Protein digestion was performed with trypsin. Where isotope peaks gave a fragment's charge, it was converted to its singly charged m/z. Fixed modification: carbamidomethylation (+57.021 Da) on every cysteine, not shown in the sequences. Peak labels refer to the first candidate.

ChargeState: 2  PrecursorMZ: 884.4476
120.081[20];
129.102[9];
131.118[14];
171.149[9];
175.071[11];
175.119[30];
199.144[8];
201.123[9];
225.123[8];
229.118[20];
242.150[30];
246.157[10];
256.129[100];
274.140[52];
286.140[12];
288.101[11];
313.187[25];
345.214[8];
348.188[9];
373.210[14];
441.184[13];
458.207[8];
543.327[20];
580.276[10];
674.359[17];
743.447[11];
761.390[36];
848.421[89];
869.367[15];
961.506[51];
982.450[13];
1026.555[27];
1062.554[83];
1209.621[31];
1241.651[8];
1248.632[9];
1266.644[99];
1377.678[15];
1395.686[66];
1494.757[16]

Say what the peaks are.
175.119 is y_1 +R, 246.157 is y_2 +A, 674.359 is y_6, 761.390 is y_7 +S, 848.421 is y_8 +S, 961.506 is y_9 +L, 1062.554 is y_10 +T, 1209.621 is y_11 +F, 1266.644 is y_12 +G, 1395.686 is y_13 +E, 1494.757 is y_14 +V, 175.071 is b_2 +SS, 274.140 is b_3 +V, 373.210 is b_4 +V, 1248.632 is y_12-H2O, 1377.678 is y_13-H2O, 256.129 is b_3-H2O, 345.214 is a_4, 171.149 is internal VV-CO, 199.144 is internal VV, 201.123 is internal LS, 229.118 is internal VE, 286.140 is internal VEG, 120.081 is immonium F

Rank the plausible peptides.
1. SSVVEGFTLSSSNNLAR - 99%

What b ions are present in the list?
b2, b3 and b4.